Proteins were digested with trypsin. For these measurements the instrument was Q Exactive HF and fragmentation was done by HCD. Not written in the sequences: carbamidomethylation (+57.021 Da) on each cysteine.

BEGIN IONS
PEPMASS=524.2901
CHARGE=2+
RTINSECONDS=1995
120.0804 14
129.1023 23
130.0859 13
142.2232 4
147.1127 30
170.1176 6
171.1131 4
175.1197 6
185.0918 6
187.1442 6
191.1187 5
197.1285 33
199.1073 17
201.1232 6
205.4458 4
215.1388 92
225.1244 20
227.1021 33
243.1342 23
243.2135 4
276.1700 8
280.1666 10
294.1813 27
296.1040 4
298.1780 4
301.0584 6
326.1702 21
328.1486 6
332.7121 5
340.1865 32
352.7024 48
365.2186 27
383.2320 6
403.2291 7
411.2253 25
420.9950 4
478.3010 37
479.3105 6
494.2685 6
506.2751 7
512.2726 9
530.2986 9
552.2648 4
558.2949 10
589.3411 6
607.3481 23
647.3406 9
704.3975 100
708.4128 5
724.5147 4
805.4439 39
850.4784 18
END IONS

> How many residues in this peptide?
It contains 9 residues.

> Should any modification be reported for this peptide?
Nope.

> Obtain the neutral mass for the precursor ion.
M = (m/z − 1.00728) × 2 = 1046.566 Da.

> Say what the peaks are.
- immonium F, 120.0804
- y1-H2O, 129.1023
- y1-NH3, 130.0859
- y1, 147.1127
- int. TP-CO, 171.1131
- int. TP, 199.1073
- a2, 215.1388
- b2-H2O, 225.1244
- int. PE, 227.1021
- b2, 243.1342
- y2-H2O, 276.1700
- y2, 294.1813
- b3-H2O, 326.1702
- int. TPE, 328.1486
- int. PEL, 340.1865
- y6(2+), 352.7024
- y3, 365.2186
- y7(2+), 403.2291
- int. PELA, 411.2253
- y4, 478.3010
- b5-H2O, 552.2648
- int. PELAF, 558.2949
- y5, 607.3481
- y6, 704.3975
- y7, 805.4439

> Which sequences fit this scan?
ELTPELAFK [0.99]

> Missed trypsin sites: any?
None present.

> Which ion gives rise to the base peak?
m/z 704.3975 represents y6, namely the last 6 residues (PELAFK), charge 1+.

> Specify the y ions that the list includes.
y1, y2, y3, y4, y5, y6 and y7.